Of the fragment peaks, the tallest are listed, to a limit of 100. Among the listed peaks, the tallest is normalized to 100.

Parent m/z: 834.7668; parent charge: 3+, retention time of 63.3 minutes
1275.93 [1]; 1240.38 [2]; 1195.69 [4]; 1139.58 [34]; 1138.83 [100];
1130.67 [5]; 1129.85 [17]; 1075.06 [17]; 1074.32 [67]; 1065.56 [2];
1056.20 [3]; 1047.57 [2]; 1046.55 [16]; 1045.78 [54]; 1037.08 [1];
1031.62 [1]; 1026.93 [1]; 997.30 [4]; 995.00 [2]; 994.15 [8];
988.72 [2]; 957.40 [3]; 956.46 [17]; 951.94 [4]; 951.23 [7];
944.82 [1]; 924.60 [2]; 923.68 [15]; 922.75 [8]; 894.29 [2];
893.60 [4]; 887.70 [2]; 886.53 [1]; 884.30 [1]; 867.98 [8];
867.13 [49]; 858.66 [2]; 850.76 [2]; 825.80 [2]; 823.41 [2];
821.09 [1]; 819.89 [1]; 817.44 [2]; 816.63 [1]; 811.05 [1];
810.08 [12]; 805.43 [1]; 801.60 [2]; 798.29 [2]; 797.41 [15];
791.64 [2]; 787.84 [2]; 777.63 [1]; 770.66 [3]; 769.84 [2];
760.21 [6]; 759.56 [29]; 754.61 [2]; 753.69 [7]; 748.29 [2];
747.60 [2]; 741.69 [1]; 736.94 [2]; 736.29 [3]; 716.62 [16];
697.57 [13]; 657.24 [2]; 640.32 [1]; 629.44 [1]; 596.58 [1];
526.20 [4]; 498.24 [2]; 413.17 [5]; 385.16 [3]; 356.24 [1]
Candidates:
1. IIEGPFLNFNGSIEEVNPEKQK (0.90)
Chemical formula: C113H176N28O36
Calculated mass: 2501.2802 Da
Precursor mass error: -0.7 ppm
Share of listed intensity explained: 64%
Bond coverage: 9 of 21
Observed mass: 2501.279 Da
Assigned peaks: 1138.83 (y20^2), 1074.32 (y19^2), 1045.78 (y18^2), 867.13 (y15^2), 759.56 (y20^3), 1129.85 (y20-H2O^2), 716.62 (y19^3), 797.41 (y21^3), 923.68 (y16^2), 697.57 (y18^3), 810.08 (y14^2), 413.17 (b4), 997.30 (y17^2), 736.29 (y13^2), 770.66 (b7)

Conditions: For digestion, trypsin was used. Precursors were fragmented using CID; instrument: LTQ Orbitrap Velos. Fragment masses are of low resolution, good to about 0.5 m/z.